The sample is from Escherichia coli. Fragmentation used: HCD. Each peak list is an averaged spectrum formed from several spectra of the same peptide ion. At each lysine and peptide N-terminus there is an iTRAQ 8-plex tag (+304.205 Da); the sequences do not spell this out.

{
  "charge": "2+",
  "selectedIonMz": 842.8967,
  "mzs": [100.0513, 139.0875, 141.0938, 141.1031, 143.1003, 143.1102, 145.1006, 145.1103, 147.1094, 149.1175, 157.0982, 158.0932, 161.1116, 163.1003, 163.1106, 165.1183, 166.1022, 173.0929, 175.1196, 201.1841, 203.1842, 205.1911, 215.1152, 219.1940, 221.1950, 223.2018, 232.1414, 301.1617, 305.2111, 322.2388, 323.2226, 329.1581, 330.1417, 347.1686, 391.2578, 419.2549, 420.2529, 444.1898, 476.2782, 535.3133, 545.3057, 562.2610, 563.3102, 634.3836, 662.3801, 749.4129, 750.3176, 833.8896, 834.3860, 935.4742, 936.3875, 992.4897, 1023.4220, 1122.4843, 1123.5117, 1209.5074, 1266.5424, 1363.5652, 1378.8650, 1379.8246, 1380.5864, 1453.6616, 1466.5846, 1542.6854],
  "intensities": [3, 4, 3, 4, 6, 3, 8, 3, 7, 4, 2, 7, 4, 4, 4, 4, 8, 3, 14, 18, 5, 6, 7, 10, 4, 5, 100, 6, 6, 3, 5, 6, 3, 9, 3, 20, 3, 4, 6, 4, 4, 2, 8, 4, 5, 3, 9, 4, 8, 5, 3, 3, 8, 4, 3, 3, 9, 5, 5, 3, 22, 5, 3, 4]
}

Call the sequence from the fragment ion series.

The 2+ precursor at m/z 842.8967 corresponds to a neutral mass of 1683.779 Da.

y ions: C-terminus first, starting mass water plus a proton (19.018):
y1 175.1196: +156.1018 = R
y2 232.1414: +57.0218 = G
y3 347.1686: +115.0272 = a gap consistent with D
y5 562.2610: +215.0924 = perhaps N + T, or Q + S (order unknown)
y7 750.3176: +188.0566 = perhaps G + M (order unknown)
y? 936.3875: +186.0699 = perhaps W, or A + D, or E + G (order unknown)
y? 1023.4220: +87.0345 = S
y? 1122.4843: +99.0623 = V
y? 1209.5074: +87.0231 = S
y? 1266.5424: +57.0350 = G
Gap from the last y ion to MH+: 418.24 = N with the terminal +304.21

The b series goes from the N-terminus, and its starting value is a proton (1.007):
b1 419.2549: +418.2476 = N with the terminal +304.21
b2 476.2782: +57.0233 = G
b3 563.3102: +87.0320 = S
b4 662.3801: +99.0699 = V
b5 749.4129: +87.0328 = S
b? 935.4742: +186.0613 = perhaps W, or A + D, or E + G (order unknown)
b? 992.4897: +57.0155 = G
b? 1453.6616: +461.1719 = a gap, left open
Interval from the last b ion to the full peptide (MH+ less H2O): 213.11 = perhaps G + R, or N + V (order unknown)

Given the precursor mass, the b ion at 992.4897 and the y ion at 562.2610 break bonds that are 131.04 apart: M

Sequence with mass gaps: NGSVS[gap 186.0613]GM[gap 215.0924][gap 115.0272]GR.

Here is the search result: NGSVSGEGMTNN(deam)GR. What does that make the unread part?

186.0613 = GE (calculated 186.064)
215.0924 = TN (calculated 215.091)
115.0272 = N(deam) (calculated 115.027)
The peptide's calculated mass is 1683.779 Da.

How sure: 0.99
Ion assignments:
- 158.09: y1-NH3
- 175.12: y1
- 215.12: y2-NH3
- 232.14: y2
- 305.21: intact tag
- 329.16: y3-H2O
- 330.14: y3-NH3
- 347.17: y3
- 391.26: a1
- 419.25: b1
- 420.25: b1 iso1
- 444.19: y4-NH3
- 476.28: b2
- 535.31: a3
- 545.31: b3-H2O
- 562.26: y5
- 563.31: b3
- 634.38: a4
- 662.38: b4
- 749.41: b5
- 750.32: y7
- 833.89: p-H2O²⁺
- 834.39: p-NH3²⁺
- 935.47: b7
- 936.39: y9
- 992.49: b8
- 1023.42: y10
- 1122.48: y11
- 1209.51: y12
- 1266.54: y13
- 1453.66: b12